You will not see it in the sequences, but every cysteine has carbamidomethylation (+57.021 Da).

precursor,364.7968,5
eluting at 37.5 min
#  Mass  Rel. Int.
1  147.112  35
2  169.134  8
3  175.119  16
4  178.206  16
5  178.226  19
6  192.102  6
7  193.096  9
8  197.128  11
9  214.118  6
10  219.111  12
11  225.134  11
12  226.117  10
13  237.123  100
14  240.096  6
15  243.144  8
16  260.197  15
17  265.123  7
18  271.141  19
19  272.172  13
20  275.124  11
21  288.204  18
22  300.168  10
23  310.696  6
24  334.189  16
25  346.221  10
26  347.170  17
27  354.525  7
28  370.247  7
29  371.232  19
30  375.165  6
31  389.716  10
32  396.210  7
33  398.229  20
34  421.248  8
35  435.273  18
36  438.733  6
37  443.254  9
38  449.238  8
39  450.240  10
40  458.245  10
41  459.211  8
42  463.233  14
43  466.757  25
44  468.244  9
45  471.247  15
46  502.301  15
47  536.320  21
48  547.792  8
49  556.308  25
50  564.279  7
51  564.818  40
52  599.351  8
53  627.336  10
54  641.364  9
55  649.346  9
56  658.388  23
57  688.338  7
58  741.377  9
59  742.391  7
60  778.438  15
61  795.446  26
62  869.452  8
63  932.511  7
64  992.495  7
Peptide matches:
- GATYGK(+114.04)PVHHGVNQLK, very likely, 90%
PTMs: a diglycine remnant of ubiquitin on K6
Backbone bonds with an ion: 7 of 15
Species: Homo sapiens
Observed mass: 1818.948 Da
Residues the ladder does not order: G1-K6, P7-V8, G11-V12, N13-Q14
Annotation:
| m/z | ion |
|---|---|
| 147.11 | y1 |
| 260.20 | y2 |
| 271.14 | int(GVN) |
| 334.19 | int(PVH) |
| 370.25 | y3-H2O |
| 371.23 | y3-NH3 |
| 375.17 | b4-H2O |
| 389.72 | y7-NH3++ |
| 398.23 | y7++ |
| 458.25 | y8-NH3++ |
| 463.23 | int(YGK(+114.04)) |
| 466.76 | y8++ |
| 471.25 | int(PVHH) |
| 502.30 | y4 |
| 556.31 | y10-NH3++ |
| 564.28 | int(TYGK(+114.04)) |
| 564.82 | y10++ |
| 627.34 | int(PVHHGV) |
| 641.36 | y6-NH3 |
| 658.39 | y6 |
| 795.45 | y7 |
| 932.51 | y8 |

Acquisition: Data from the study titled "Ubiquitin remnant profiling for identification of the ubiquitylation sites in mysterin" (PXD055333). The sample originates from Homo sapiens. Sample conditions: strain: HEK293T; material: cells; extract: K-ε-GG ubiquitin remnant peptide enrichment. The peptides result from digestion with trypsin. Run on Orbitrap Fusion Lumos, fragmented with HCD.